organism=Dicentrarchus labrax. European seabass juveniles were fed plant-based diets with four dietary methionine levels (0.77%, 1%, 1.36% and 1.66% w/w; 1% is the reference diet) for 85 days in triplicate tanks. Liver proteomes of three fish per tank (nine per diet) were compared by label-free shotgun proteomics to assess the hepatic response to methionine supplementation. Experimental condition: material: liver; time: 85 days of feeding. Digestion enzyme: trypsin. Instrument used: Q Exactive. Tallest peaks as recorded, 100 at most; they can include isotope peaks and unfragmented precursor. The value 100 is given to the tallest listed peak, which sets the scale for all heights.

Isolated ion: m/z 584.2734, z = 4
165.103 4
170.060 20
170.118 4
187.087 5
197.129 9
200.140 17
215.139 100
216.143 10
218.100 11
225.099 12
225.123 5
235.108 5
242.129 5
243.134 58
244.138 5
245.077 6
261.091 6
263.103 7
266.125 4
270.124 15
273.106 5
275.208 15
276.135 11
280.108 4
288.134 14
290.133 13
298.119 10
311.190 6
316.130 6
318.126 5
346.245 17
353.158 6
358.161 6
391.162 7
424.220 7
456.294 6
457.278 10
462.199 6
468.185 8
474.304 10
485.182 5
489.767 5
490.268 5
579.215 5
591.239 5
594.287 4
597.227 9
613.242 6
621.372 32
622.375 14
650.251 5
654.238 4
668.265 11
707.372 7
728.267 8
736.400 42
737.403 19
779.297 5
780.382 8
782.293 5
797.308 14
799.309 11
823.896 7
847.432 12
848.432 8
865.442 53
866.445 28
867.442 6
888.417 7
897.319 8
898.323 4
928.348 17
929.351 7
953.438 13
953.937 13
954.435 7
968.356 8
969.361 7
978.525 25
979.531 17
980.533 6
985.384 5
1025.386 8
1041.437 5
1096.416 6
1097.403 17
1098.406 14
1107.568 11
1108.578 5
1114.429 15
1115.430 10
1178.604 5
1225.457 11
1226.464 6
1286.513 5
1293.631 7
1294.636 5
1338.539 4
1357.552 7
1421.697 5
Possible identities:
#1 IEWMESHQDAELEDFQAKK: near certain, 99%
PTMs: none | Elemental formula: C102H152N26O35S | Mass error: +0.5 ppm | Bond coverage: 13 of 18 | Organism: Dicentrarchus labrax | Precursor neutral mass: 2333.064 Da | Order not fixed by the main ion series: I1-E2, M4-H7
Fragment matches:
275.21 y2 +KK
346.25 y3 +A
474.30 y4 +Q
621.37 y5 +F
311.19 y5(2+)
736.40 y6 +D
865.44 y7 +E
978.53 y8 +L
489.77 y8(2+)
1107.57 y9 +E
1178.60 y10 +A
1293.63 y11 +D
1421.70 y12 +Q
953.44 y16(2+)
243.13 b2 +IE
456.29 y4-H2O
457.28 y4-NH3
847.43 y7-H2O
424.22 y7-H2O(2+)
225.12 b2-H2O
1338.54 b11-H2O
215.14 a2
200.14 int. AK
225.10 int. SH
235.11 int. DF-CO
245.08 int. ED
261.09 int. ME
263.10 int. DF
266.13 int. HQ
276.14 int. FQ
288.13 int. EW-CO
290.13 int. WM-CO
298.12 int. EW-H2O
316.13 int. EW
318.13 int. WM
353.16 int. SHQ
358.16 int. LED
391.16 int. DFQ
462.20 int. DFQA
468.19 int. SHQD
485.18 int. MESH
216.14 a2 iso1
244.14 b2 iso1
490.27 y8(2+) iso1
622.38 y5 iso1
737.40 y6 iso1
848.43 y7-H2O iso1
866.45 y7 iso1
867.44 y7 iso2
953.94 y16(2+) iso1
954.44 y16(2+) iso2
979.53 y8 iso1
980.53 y8 iso2
1108.58 y9 iso1
1294.64 y11 iso1